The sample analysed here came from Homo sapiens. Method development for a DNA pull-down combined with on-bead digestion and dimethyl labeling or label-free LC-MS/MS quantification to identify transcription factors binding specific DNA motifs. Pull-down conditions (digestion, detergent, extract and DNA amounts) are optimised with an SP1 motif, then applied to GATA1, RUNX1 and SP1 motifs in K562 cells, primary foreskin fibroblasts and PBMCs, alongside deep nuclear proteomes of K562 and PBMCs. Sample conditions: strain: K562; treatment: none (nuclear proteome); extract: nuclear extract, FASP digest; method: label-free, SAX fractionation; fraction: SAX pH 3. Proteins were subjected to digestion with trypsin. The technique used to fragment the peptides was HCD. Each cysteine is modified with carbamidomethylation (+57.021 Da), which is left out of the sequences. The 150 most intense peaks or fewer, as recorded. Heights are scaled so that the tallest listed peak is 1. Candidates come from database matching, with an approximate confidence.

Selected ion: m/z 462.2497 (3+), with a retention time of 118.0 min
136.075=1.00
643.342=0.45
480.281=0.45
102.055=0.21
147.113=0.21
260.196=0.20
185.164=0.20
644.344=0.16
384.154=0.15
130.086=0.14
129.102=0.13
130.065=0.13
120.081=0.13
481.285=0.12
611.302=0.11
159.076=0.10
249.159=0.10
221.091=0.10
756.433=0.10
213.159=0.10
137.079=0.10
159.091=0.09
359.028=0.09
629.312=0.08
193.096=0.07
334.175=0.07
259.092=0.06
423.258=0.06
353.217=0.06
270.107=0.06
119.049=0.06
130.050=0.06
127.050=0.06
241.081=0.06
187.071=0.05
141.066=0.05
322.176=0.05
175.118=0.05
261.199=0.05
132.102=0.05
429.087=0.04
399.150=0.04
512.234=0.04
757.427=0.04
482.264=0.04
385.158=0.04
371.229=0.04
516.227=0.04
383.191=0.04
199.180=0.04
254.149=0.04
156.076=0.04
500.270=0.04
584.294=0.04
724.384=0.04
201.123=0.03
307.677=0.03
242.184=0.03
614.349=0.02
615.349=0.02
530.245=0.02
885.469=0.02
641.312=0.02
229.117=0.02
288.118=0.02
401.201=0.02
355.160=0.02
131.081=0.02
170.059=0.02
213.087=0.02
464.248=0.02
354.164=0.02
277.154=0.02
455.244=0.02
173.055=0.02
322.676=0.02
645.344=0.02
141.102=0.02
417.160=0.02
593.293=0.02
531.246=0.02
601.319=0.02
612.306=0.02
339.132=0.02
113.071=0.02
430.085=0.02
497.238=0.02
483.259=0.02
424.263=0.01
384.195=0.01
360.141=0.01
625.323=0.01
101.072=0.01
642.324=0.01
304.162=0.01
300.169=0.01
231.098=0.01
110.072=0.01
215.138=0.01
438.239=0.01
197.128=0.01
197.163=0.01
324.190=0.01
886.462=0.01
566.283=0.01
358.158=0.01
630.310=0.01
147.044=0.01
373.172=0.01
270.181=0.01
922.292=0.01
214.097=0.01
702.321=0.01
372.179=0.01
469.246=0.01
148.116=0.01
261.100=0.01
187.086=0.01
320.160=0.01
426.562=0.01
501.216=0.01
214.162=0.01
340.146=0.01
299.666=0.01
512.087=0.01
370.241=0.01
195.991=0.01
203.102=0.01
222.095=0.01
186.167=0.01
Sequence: VLGTEELYGYLK, probability 99%
Calculated mass: 1383.7286 Da | Error: -0.9 ppm | Intensity explained: 73% | Bond coverage: 10 of 11 | Source protein: Casein kinase II subunit alpha' (CSNK2A2, P19784) | Position in protein: 249-260 | Taxon: Homo sapiens | Precursor neutral mass: 1383.727 Da | Order not fixed by the main ion series: V1-L2
Marked peaks: 147.113 = y(1); 260.196 = y(2); 423.258 = y(3); 480.281 = y(4); 643.342 = y(5); 322.176 = y(5) 2+; 756.433 = y(6); 885.469 = y(7); 213.159 = b(2); 270.181 = b(3); 371.229 = b(4); 500.270 = b(5); 629.312 = b(6); 129.102 = y(1)-H2O; 130.086 = y(1)-NH3; 353.217 = b(4)-H2O; 482.264 = b(5)-H2O; 611.302 = b(6)-H2O; 724.384 = b(7)-H2O; 185.164 = a(2); 242.184 = a(3); 601.319 = a(6); 131.081 = internal-GT-CO; 141.066 = internal-GT-H2O; 159.076 = internal-GT; 193.096 = internal-YG-CO; 203.102 = internal-TE-CO; 213.087 = internal-TE-H2O; 221.091 = internal-YG; 231.098 = internal-TE; 241.081 = internal-EE-H2O; 249.159 = internal-LY-CO; 259.092 = internal-EE; 270.107 = internal-GTE-H2O; 277.154 = internal-LY; 288.118 = internal-GTE; 334.175 = internal-LYG; 360.141 = internal-TEE; 384.154 = internal-YGY; 401.201 = internal-LGTE; 417.160 = internal-GTEE; 497.238 = internal-LYGY; 102.055 = Imm-E; 136.075 = Imm-Y; 137.079 = Imm-Y iso1; 148.116 = y(1) iso1; 186.167 = a(2) iso1; 214.162 = b(2) iso1; 222.095 = internal-YG iso1; 261.199 = y(2) iso1; 322.676 = y(5) 2+ iso1; 385.158 = internal-YGY iso1; 424.263 = y(3) iso1; 481.285 = y(4) iso1; 612.306 = b(6)-H2O iso1; 644.344 = y(5) iso1; 645.344 = y(5) iso2